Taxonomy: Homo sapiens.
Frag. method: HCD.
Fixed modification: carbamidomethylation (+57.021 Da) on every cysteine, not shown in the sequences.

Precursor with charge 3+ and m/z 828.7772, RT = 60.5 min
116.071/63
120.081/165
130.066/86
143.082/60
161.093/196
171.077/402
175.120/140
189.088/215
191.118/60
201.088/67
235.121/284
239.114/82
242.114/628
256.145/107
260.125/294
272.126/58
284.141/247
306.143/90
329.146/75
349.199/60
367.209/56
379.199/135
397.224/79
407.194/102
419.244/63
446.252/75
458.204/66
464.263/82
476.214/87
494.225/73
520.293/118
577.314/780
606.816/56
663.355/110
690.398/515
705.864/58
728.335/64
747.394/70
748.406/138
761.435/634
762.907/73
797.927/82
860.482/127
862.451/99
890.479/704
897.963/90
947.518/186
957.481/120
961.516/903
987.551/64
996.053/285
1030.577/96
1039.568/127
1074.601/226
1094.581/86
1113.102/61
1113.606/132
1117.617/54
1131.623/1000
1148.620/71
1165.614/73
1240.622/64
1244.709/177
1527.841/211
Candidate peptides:
- TSAFSPHTKPWIGLAEALGTLMR	0.99
Modified residues: none
Precursor error: +4.1 ppm
Intensity explained: 89%
Species: Homo sapiens
Observed mass: 2483.310 Da
Stretches of unproven order: T1-S2, T8-K9, P10-W11, L21-M22
Peak identities: {"immonium F": 120.08, "a2": 161.09, "b2-H2O": 171.08, "y1": 175.12, "b2": 189.09, "internal AE": 201.09, "internal PH": 235.12, "internal HT": 239.11, "b3-H2O": 242.11, "internal PW-CO": 256.15, "b3": 260.13, "internal AEA": 272.13, "internal PW": 284.14, "internal SAF": 306.14, "internal HTK-H2O": 349.20, "internal HTK": 367.21, "a4": 379.20, "internal PWI": 397.22, "b4": 407.19, "y3": 419.24, "internal PHTK": 464.26, "b5-H2O": 476.21, "b5": 494.23, "y4": 520.29, "y5": 577.31, "y6": 690.40, "b13²⁺": 705.86, "b7": 728.34, "internal PHTKPW": 747.39, "y7": 761.44, "b15²⁺": 797.93, "b16²⁺": 862.45, "y8": 890.48, "b17²⁺": 897.96, "y17²⁺": 947.52, "b9": 957.48, "y9": 961.52, "y18²⁺": 996.05, "y19²⁺": 1039.57, "y10": 1074.60, "y20²⁺": 1113.10, "y11-H2O": 1113.61, "y11": 1131.62, "y21²⁺": 1148.62, "b11": 1240.62, "y12": 1244.71, "y14": 1527.84}